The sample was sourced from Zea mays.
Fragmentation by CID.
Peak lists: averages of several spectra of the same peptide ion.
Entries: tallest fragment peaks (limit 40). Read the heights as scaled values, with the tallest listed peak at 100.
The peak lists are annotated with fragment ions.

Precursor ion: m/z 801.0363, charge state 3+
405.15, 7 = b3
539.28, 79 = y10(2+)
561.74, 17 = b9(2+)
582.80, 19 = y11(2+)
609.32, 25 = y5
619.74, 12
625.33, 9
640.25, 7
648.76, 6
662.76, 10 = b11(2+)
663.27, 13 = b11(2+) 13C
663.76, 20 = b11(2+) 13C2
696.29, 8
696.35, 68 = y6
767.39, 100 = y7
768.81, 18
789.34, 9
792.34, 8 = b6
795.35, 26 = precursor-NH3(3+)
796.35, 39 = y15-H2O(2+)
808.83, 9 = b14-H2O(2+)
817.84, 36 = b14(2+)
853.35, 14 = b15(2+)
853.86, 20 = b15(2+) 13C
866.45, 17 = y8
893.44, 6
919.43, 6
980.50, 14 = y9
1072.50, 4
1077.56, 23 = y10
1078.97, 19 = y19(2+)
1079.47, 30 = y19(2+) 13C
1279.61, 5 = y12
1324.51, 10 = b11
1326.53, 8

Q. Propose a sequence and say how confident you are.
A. IMC[+57.0215]C[+57.0215]KVNTDDSPNVASTYGIR, 0.99

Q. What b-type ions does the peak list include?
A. b3, b6, b9, b11, b14 and b15.

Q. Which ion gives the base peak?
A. m/z 767.39: y7, the last 7 residues (ASTYGIR), charge 1+.